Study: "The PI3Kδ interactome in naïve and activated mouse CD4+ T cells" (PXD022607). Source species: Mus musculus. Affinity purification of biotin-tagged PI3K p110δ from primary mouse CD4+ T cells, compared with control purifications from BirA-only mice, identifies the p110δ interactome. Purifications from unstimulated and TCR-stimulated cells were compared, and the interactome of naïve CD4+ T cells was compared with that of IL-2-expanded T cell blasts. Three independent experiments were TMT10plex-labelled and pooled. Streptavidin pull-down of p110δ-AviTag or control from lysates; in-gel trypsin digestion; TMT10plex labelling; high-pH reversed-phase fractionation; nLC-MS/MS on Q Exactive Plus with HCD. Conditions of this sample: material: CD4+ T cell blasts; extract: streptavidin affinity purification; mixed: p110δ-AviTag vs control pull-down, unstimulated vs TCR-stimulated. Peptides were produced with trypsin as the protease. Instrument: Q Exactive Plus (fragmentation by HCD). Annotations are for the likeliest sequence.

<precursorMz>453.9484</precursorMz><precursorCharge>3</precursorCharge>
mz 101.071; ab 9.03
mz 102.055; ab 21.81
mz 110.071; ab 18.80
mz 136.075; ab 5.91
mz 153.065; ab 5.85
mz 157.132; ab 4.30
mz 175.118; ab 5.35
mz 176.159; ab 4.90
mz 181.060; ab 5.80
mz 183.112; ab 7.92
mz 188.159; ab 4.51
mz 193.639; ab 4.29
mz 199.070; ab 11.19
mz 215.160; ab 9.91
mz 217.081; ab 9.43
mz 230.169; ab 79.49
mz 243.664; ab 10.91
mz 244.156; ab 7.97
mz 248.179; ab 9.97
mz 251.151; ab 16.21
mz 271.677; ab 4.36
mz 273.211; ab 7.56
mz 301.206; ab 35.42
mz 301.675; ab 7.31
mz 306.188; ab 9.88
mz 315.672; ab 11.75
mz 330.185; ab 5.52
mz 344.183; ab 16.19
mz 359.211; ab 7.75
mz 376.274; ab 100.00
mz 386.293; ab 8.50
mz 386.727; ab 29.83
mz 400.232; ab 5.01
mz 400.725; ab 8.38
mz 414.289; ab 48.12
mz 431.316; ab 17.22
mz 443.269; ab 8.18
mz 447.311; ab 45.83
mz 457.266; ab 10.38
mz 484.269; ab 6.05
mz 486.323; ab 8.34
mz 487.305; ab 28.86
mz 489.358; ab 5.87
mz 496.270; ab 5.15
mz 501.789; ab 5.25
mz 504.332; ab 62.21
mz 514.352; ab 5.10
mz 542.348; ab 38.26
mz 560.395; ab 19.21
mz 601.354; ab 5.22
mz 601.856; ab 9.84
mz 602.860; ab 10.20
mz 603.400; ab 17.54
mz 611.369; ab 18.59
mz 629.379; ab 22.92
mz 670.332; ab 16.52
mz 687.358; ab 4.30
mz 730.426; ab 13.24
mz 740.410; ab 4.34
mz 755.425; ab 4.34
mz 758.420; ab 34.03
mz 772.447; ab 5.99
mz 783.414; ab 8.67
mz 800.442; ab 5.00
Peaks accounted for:
y1 376.274
y2 447.311
y3 560.395
b1^2 193.639
b2^2 251.151
b3^2 315.672
b4 687.358
b4^2 344.183
b5 800.442
b5^2 400.725
b6^2 457.266
b2-17 484.269
b4-17 670.332
b5-17 783.414
a5 772.447
imm E 102.055
intact tag 230.169
Proposed sequence: (tmt)-RDEGILAK(tmt)
Chance of being right: 99%
Theoretical neutral mass: 1358.8287 Da
Precursor error: -3.9 ppm
Matched intensity: 38%
Bonds covered: 7 of 7
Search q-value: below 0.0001
Protein: Outer kinetochore KNL1 complex subunit KNL1 (Knl1, Q66JQ7)
Location: 1282-1289
Organism: Mus musculus
Measured neutral mass: 1358.823 Da
Residues whose order the peaks leave open: none